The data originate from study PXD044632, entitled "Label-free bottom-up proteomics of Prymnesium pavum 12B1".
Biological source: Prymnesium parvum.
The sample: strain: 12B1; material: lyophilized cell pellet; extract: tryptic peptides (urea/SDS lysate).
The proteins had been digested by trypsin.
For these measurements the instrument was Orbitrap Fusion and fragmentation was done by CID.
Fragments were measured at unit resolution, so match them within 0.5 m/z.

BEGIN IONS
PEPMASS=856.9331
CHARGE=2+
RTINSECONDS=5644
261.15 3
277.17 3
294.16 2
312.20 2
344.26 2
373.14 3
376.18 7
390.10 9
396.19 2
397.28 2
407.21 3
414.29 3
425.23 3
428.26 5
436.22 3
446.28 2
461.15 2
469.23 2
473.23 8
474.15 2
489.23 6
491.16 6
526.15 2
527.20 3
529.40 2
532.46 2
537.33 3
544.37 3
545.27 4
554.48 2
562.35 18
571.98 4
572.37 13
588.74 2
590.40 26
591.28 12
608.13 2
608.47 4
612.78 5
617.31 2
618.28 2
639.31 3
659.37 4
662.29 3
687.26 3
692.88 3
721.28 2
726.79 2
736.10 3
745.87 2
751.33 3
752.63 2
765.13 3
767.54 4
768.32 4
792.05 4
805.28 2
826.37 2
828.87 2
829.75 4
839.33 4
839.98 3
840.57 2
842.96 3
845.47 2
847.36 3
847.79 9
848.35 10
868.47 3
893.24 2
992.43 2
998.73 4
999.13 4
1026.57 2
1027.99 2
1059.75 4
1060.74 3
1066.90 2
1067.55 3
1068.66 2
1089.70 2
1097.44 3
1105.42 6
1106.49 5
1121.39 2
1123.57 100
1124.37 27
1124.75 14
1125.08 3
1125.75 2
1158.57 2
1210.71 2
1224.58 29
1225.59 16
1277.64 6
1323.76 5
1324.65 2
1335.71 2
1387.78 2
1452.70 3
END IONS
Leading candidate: LFEVTPGTM[Oxidation]LATGGFR
Match probability: 0.99
Close rivals: none
Mods: oxidation on M9
Chemical formula: C77H121N19O23S
Theoretical neutral mass: 1711.8603 Da
Mass error: -5.1 ppm
Bond coverage: 10 of 15
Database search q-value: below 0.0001
Neutral mass: 1711.852 Da
Order taken from the database: L1-F2, G7-T8, G13-R16
Peak annotations: [(436.22, "y4"), (537.33, "y5"), (608.47, "y6"), (868.47, "y8"), (1026.57, "y10"), (1123.57, "y11"), (1224.58, "y12"), (1323.76, "y13"), (1452.70, "y14"), (261.15, "b2"), (390.10, "b3"), (489.23, "b4"), (590.40, "b5"), (687.26, "b6"), (845.47, "b8"), (992.43, "b9"), (1277.64, "b12"), (572.37, "b5-H2O"), (659.37, "a6"), (562.35, "a5 or y11++"), (847.79, "prec-H2O++"), (1124.37, "y11 M+1"), (1225.59, "y12 M+1"), (1324.65, "y13 M+1")]